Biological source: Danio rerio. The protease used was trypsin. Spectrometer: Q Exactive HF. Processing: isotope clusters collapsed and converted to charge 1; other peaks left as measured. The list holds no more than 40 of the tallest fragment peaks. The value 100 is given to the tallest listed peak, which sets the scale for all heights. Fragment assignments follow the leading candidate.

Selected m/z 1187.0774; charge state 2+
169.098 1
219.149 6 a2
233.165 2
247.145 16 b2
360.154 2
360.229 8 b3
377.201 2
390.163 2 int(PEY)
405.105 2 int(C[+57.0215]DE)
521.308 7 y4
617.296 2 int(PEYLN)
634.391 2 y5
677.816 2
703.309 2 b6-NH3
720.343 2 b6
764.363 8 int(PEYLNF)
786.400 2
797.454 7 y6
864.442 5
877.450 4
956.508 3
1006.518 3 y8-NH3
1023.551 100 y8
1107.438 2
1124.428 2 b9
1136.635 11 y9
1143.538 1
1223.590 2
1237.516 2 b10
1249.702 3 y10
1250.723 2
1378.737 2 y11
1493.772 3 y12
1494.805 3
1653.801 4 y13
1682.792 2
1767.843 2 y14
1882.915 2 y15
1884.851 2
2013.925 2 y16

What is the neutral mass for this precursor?
2372.140 Da. Working: subtract the proton mass 1.00728 from the m/z, then multiply by 2.

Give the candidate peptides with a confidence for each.
  VFIMDNC[+57.0215]DELIPEYLNFIK: 99%

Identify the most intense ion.
The peak at m/z 1023.551 belongs to y8, i.e. the last 8 residues (PEYLNFIK), charge 1+.

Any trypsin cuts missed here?
No.

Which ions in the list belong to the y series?
y4, y5, y6, y8, y9, y10, y11, y12, y13, y14, y15 and y16.